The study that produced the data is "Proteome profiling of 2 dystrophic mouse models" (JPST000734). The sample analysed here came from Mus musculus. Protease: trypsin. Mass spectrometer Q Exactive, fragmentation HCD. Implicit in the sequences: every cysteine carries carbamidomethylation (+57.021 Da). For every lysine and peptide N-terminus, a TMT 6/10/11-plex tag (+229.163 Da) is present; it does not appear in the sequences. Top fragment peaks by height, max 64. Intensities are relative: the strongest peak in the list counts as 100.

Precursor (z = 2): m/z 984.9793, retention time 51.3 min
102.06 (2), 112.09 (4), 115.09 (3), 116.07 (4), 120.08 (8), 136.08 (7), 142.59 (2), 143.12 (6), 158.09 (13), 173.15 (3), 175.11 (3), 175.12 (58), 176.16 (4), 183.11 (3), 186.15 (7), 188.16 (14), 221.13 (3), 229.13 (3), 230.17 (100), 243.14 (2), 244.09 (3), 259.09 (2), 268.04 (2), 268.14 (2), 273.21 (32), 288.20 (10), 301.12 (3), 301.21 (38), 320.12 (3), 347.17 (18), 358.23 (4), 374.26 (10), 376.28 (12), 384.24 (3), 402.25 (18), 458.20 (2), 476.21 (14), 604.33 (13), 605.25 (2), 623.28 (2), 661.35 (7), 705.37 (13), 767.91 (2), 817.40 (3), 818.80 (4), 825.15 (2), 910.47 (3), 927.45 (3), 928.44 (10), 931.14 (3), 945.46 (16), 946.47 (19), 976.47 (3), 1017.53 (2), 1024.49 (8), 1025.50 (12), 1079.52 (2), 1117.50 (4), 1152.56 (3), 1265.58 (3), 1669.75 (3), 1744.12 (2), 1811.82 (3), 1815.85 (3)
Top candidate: ATW[Oxidation]TFGDQVLEEGDR
Estimated confidence: 0.90
Lower-ranked matches: none
PTMs: oxidation on W3 | Precursor error: +0.6 ppm | Bond coverage: 11 of 14 | From protein: Titin (Ttn, A2ASS6) | Protein positions: 15215-15229 | Stretches of unproven order: G6-D7, V9-L10, G13-D14
Peaks accounted for:
102.06 2 immonium E
112.09 4 immonium R-NH3
115.09 3 unassigned
116.07 4 unassigned
120.08 8 immonium F
136.08 7 unassigned
142.59 2 unassigned
143.12 6 unassigned
158.09 13 y1-NH3
173.15 3 unassigned
175.11 3 unassigned
175.12 58 y1
176.16 4 unassigned
183.11 3 unassigned
186.15 7 unassigned
188.16 14 unassigned
221.13 3 unassigned
229.13 3 unassigned
230.17 100 cleaved tag
243.14 2 int. LE
244.09 3 int. DQ
259.09 2 int. EE
268.04 2 unassigned
268.14 2 unassigned
273.21 32 a1
288.20 10 unassigned
301.12 3 int. GDQ
301.21 38 b1
320.12 3 int. FGD
347.17 18 y3
358.23 4 unassigned
374.26 10 a2
376.28 12 unassigned
384.24 3 b2-H2O
402.25 18 b2
458.20 2 y4-H2O
476.21 14 y4
604.33 13 b3
605.25 2 y5
623.28 2 unassigned
661.35 7 unassigned
705.37 13 b4
767.91 2 unassigned
817.40 3 y7
818.80 4 unassigned
825.15 2 unassigned
910.47 3 unassigned
927.45 3 y8-H2O
928.44 10 y8-NH3
931.14 3 unassigned
945.46 16 y8
946.47 19 y8 isotope
976.47 3 prec-NH3++
1017.53 2 unassigned
1024.49 8 b7
1025.50 12 unassigned
1079.52 2 unassigned
1117.50 4 y10
1152.56 3 b8
1265.58 3 unassigned
1669.75 3 unassigned
1744.12 2 unassigned
1811.82 3 unassigned
1815.85 3 unassigned